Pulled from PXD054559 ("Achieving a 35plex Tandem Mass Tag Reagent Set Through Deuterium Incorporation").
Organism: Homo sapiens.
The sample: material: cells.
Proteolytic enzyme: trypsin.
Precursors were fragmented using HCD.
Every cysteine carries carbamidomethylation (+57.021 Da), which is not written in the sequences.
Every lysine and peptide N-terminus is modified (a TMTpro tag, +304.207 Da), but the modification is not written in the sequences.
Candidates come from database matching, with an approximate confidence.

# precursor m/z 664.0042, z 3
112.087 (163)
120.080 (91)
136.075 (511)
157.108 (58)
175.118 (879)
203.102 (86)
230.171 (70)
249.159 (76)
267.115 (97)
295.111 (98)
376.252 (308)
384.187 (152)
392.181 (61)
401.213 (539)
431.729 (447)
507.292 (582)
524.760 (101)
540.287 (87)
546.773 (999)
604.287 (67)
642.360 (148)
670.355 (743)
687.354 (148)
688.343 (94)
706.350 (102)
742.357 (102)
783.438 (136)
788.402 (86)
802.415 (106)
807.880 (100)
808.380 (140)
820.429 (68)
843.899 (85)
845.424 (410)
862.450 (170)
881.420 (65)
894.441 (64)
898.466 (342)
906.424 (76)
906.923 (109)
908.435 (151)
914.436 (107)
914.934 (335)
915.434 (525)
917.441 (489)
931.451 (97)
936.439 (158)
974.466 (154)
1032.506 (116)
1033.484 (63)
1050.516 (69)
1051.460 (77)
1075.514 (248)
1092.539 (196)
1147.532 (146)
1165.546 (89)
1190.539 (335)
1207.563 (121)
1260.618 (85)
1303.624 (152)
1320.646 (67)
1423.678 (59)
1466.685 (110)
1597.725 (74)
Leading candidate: AMYIDTEGTFRPER - 99%
Molecular formula: C81[13C]7H137N21[15N]2O27S; Monoisotopic mass: 1988.9951 Da; Error: -2.1 ppm; Backbone bonds with an ion: 8 of 13; Source protein: DNA repair protein RAD51 homolog 1 (RAD51, Q06609); Organism: Homo sapiens; Order taken from the database: T6-E7, G8-R11, P12-E13
Matched peaks: 175.118 -> y1 | 401.213 -> y3 | 862.450 -> y7 | 431.729 -> y7²⁺ | 1092.539 -> y9 | 546.773 -> y9²⁺ | 1207.563 -> y10 | 604.287 -> y10²⁺ | 1320.646 -> y11 | 742.357 -> y12²⁺ | 807.880 -> y13²⁺ | 376.252 -> b1 | 507.292 -> b2 | 670.355 -> b3 | 783.438 -> b4 | 898.466 -> b5 | 908.435 -> b13²⁺ | 157.108 -> y1-H2O | 384.187 -> y3-NH3 | 540.287 -> y4-NH3 | 687.354 -> y5-NH3 | 788.402 -> y6-NH3 | 845.424 -> y7-NH3 | 974.466 -> y8-NH3 | 1075.514 -> y9-NH3 | 1190.539 -> y10-NH3 | 1303.624 -> y11-NH3 | 1466.685 -> y12-NH3 | 1597.725 -> y13-NH3 | 642.360 -> a3 | 267.115 -> int(MY-CO) | 295.111 -> int(MY) | 392.181 -> int(YID) | 112.087 -> R-NH3 immonium | 120.080 -> F immonium | 136.075 -> Y immonium | 808.380 -> y13²⁺ iso1